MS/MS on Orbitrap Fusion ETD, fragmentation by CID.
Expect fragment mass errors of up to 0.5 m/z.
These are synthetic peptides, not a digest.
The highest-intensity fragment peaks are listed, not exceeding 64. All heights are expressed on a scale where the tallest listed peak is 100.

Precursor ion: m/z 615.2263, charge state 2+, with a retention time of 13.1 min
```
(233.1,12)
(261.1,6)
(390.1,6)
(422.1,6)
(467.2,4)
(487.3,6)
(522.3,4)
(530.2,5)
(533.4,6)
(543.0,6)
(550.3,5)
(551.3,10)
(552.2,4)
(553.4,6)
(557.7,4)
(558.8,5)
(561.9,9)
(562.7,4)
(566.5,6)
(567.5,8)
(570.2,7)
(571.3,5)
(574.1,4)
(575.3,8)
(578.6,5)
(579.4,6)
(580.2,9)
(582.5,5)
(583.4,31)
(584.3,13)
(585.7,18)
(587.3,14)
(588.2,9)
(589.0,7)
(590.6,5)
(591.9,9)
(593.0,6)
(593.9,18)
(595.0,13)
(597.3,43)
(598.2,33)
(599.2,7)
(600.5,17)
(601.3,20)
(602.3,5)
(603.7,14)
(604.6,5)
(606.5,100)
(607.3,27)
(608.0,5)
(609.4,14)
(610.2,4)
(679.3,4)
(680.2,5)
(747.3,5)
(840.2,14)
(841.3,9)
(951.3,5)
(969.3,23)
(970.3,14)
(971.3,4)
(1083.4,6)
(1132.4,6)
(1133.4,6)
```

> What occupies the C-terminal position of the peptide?
K, that is, lysine.

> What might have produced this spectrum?
1. PYEC[+57.0215]EEC[+57.0215]DK (confident)

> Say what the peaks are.
mz,ion
606.5,precursor-H2O++
969.3,y7
840.2,y6
970.3,y7 13C
233.1,a2
551.3,y4
841.3,y6 13C
261.1,b2
1132.4,y8
1083.4,b8
390.1,b3
1133.4,y8 13C
422.1,y3
680.2,y5
550.3,b4
679.3,b5
552.2,y4 13C

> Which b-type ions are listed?
b2, b3, b4, b5 and b8.

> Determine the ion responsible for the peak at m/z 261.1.
Identity of m/z 261.1: b2 - the first 2 residues (PY), charge 1+.

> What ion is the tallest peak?
Peak at m/z 606.5, assigned precursor-H2O++: the whole peptide after loss of water.